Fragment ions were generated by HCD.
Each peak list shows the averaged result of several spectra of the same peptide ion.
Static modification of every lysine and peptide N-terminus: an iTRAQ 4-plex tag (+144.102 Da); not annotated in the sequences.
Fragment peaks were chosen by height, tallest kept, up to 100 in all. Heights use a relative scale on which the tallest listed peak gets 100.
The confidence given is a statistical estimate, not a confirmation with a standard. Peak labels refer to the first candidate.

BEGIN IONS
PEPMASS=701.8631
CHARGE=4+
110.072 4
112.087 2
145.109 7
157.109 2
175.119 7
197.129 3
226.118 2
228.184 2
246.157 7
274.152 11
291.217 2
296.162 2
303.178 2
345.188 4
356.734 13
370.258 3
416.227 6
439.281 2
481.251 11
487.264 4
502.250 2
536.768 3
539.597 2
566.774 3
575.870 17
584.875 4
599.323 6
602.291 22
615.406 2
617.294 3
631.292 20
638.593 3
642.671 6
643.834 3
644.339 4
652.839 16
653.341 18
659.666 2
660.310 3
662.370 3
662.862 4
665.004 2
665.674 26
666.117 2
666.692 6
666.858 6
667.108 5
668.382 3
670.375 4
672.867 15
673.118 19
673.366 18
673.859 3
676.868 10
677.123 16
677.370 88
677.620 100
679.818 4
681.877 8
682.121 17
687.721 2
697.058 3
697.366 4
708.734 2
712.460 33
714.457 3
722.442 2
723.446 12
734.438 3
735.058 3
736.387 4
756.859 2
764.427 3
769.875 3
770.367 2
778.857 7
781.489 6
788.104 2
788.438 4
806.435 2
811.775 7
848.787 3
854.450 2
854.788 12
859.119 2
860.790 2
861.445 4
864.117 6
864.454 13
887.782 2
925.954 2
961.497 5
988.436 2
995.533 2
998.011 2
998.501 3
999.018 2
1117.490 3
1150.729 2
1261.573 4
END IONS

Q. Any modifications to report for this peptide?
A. Yes, the peptide has phosphorylation on S17.

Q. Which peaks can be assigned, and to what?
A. y1 = 175.119, y2 = 246.157, y4 = 615.406, y5 = 712.460, y5^2+ = 356.734, y17^3+ = 735.058, b1 = 274.152, b2 = 345.188, b3 = 416.227, b4 = 487.264, b5 = 602.291, b9^2+ = 502.250, b10^2+ = 566.774, b11 = 1261.573, b11^2+ = 631.292, b12^2+ = 679.818, b14^2+ = 778.857, b16^3+ = 642.671, y1-18 = 157.109, y6-98 = 781.489, y6-18 = 861.445, y8-98 = 1150.729, y8-98^2+ = 575.870, y9-17^2+ = 666.858, y11-98^2+ = 723.446, y15-18^2+ = 999.018, b14-18^2+ = 769.875, b14-17^2+ = 770.367, b17-98^2+ = 998.011, p-98^4+ = 677.370, p-18^4+ = 697.366, internal PPT = 296.162, internal PK = 370.258, immonium R-17 = 112.087, cleaved tag = 145.109, p-98^4+ iso1 = 677.620, b17-98^2+ iso1 = 998.501

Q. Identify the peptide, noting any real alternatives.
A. EAAADTSGREEPPTPKS(ph)PPKAR (prob. 0.98)

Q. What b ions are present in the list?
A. b1, b2, b3, b4, b5, b9, b10, b11, b12, b14 and b16.

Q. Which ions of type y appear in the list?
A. y1, y2, y4, y5 and y17.

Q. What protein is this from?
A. Formin-like protein 1 (Fmnl1, Q9JL26), residues 1005 to 1026.

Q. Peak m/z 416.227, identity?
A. The peak at m/z 416.227 is the ion b3, which here means the first 3 residues (EAA), charge 1+.